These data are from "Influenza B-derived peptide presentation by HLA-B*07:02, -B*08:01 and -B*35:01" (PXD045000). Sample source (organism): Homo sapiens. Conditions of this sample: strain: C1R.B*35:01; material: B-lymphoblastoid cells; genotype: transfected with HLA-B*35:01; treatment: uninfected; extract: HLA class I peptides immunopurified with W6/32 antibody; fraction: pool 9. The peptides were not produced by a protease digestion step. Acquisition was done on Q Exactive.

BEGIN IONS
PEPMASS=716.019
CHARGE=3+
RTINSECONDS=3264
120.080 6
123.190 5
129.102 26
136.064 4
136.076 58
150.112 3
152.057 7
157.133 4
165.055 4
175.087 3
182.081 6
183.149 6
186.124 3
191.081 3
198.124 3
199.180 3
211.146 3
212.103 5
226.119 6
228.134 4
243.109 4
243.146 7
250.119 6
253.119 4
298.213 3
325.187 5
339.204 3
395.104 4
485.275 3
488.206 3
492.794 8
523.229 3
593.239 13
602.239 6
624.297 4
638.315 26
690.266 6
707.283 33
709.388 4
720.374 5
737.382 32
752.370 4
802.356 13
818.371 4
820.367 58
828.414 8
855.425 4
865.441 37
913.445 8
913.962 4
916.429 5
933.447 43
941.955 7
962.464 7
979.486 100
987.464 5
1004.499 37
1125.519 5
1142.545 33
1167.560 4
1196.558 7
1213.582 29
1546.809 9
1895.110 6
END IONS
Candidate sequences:
* LPNPSEVQNYAILNKEDDS 0.99
Elemental formula: C92H144N24O35; Precursor neutral mass: 2145.035 Da; Stretches of unproven order: L1-P2, P4-E6, K15-S19
Labelled peaks: 979.486 is b9+, 136.076 is immonium Y, 820.367 is y7+, 933.447 is y8+, 865.441 is b8+, 1004.499 is y9+, 707.283 is y6+, 1142.545 is b10+, 737.382 is b7+, 1213.582 is b11+, 638.315 is b6+, 593.239 is y5+, 802.356 is y7-H2O+, 962.464 is b9-NH3+, 1196.558 is b11-NH3+, 243.146 is internal NK, 183.149 is a2+, 212.103 is internal PN, 916.429 is y8-NH3+, 987.464 is y9-NH3+, 325.187 is b3+, 1125.519 is b10-NH3+, 1167.560 is y10+, 624.297 is internal PNPSEV, 243.109 is internal QN, 228.134 is internal VQ, 709.388 is a7+, 298.213 is internal AIL, 211.146 is b2+